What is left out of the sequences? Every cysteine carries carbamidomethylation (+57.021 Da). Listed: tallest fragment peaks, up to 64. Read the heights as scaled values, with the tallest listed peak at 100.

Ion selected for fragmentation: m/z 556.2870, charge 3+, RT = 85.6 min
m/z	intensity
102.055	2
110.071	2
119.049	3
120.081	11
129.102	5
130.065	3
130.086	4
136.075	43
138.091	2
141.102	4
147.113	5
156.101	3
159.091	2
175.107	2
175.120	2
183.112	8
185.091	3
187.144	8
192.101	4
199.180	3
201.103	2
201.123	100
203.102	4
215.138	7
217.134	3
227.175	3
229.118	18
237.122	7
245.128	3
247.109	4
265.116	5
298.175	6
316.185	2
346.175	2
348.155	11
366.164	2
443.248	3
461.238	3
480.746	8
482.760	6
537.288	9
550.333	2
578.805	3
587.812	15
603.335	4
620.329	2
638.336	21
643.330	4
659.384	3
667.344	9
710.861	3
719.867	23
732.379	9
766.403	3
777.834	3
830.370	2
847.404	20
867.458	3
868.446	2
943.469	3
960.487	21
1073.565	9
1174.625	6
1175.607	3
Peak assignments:
- 147.113: y1
- 603.335: y4
- 732.379: y5
- 847.404: y6
- 960.487: y7
- 480.746: y7^2
- 1073.565: y8
- 537.288: y8^2
- 1174.625: y9
- 587.812: y9^2
- 638.336: y10^2
- 719.867: y11^2
- 229.118: b2
- 129.102: y1-H2O
- 130.086: y1-NH3
- 830.370: y6-NH3
- 943.469: y7-NH3
- 578.805: y9-H2O^2
- 710.861: y11-H2O^2
- 201.123: a2
- 175.107: TT-CO internal
- 185.091: TT-H2O internal
- 187.144: TL-CO internal
- 199.180: LL-CO internal
- 203.102: TT internal
- 215.138: TL internal
- 227.175: LL internal
- 237.122: YT-CO internal
- 247.109: YT-H2O internal
- 265.116: YT internal
- 298.175: TTL-H2O internal
- 316.185: TTL internal
- 348.155: YTT-H2O internal
- 366.164: YTT internal
- 443.248: TLLD internal
- 102.055: E immonium
- 136.075: Y immonium
- 159.091: W immonium
Interpretation: DLYTTLLDENRWK
ID confidence: near certain, 99%
Next best: none
PTMs: none
Error: +1.8 ppm
Matched intensity: 81%
Bonds covered: 9 of 12
Taxon: Marchantia polymorpha
Observed mass: 1665.839 Da

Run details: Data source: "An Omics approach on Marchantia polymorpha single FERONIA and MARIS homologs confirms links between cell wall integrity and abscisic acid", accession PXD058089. Species sampled: Marchantia polymorpha. Conditions of this sample: run type: fraction series; material: thallus with rhizoids; pooled conditions: Tak-1, Tak-2, Mpfer-1, Mpmri-1; extract: strong cation exchange fractionation; fraction: SCX fraction 8. The enzyme used for digestion was trypsin. Acquisition details: instrument Q Exactive Plus, fragmentation HCD.